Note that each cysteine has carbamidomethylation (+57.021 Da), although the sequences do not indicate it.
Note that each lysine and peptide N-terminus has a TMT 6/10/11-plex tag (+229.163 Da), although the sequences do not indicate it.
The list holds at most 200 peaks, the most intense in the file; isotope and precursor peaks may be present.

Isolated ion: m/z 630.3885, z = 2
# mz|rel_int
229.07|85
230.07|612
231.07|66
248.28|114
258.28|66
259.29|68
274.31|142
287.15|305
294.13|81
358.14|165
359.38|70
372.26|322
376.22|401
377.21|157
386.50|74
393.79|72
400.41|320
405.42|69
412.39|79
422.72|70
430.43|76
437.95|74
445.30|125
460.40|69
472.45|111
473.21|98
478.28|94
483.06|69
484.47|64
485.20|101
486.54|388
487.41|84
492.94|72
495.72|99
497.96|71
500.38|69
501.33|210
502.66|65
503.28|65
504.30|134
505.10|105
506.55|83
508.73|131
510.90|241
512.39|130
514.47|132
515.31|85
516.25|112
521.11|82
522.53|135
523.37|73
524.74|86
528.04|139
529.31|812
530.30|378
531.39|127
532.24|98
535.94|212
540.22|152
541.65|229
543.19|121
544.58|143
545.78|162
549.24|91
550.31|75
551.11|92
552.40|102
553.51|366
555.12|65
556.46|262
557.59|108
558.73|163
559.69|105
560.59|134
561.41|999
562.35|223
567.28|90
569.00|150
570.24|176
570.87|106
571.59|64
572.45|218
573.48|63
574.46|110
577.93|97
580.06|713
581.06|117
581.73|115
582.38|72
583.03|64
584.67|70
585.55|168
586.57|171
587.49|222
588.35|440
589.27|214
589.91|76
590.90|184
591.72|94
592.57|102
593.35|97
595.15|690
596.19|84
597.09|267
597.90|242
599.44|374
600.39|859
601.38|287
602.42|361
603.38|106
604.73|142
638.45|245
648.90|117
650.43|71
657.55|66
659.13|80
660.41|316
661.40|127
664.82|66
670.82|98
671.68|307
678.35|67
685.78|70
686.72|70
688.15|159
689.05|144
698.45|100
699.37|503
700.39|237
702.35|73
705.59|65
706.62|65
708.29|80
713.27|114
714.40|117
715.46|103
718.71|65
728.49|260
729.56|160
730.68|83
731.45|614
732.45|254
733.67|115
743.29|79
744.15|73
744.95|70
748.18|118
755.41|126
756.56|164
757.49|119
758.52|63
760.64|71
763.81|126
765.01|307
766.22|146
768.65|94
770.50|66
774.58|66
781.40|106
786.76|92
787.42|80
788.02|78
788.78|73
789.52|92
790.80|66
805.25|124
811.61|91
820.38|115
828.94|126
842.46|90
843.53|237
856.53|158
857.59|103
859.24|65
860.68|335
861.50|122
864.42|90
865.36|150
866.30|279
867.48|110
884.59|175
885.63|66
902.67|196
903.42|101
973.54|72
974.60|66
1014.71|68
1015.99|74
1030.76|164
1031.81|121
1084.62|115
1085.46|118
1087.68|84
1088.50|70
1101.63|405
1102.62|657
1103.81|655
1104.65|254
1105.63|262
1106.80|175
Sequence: GLEAVGQK, very strong, 99%
Mods: only the fixed ones | Elemental formula: C50[13C]8H100N12[15N]2O16 | Calculated mass: 1258.7651 Da | Matched intensity: 25% | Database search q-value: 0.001 | Observed mass: 1258.762 Da | Residues whose order the peaks leave open: none
Identified fragments: 287.15 -> b1, 372.26 -> a2, 376.22 -> y1, 400.41 -> b2, 501.33 -> a3, 504.30 -> y2, 529.31 -> b3, 530.30 -> b3+i, 561.41 -> y3, 562.35 -> y3+i, 582.38 -> b4-H2O, 600.39 -> b4, 601.38 -> b4+i, 660.41 -> y4, 661.40 -> y4+i, 699.37 -> b5, 700.39 -> b5+i, 731.45 -> y5, 732.45 -> y5+i, 860.68 -> y6, 861.50 -> y6+i, 884.59 -> b7, 885.63 -> b7+i, 973.54 -> y7

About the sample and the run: Sample from Pelagomonas calceolata. Peptides were generated by digestion with trypsin. Run on LTQ Orbitrap Velos, fragmented with CID. MS2 resolution: low (0.5 m/z tolerance).